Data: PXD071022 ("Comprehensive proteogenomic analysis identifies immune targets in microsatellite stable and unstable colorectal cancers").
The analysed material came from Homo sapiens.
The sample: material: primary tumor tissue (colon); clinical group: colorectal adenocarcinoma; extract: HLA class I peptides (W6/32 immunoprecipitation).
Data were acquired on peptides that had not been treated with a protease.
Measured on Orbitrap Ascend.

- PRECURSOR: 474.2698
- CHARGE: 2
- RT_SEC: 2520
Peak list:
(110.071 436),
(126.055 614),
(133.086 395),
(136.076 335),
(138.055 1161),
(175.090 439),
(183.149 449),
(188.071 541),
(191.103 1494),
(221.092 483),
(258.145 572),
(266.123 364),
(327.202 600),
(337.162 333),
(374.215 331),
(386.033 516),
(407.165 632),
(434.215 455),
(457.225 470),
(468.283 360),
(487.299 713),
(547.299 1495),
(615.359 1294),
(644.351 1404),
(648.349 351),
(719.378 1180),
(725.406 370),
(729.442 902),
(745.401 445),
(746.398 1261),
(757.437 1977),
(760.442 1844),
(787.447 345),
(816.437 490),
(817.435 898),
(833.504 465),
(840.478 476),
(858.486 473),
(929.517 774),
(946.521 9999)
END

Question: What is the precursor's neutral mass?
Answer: 946.525 Da; that is (m/z − 1.00728) times 2.

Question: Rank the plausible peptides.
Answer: LPHQAPLTA
Conf.: 0.98

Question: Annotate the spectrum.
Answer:
191.103 → y2
547.299 → b5
644.351 → b6
757.437 → b7
858.486 → b8
719.378 → y7-H2O
816.437 → y8-H2O
840.478 → b8-H2O
183.149 → a2
729.442 → a7
337.162 → internal HQA
434.215 → internal PHQA
110.071 → imm. H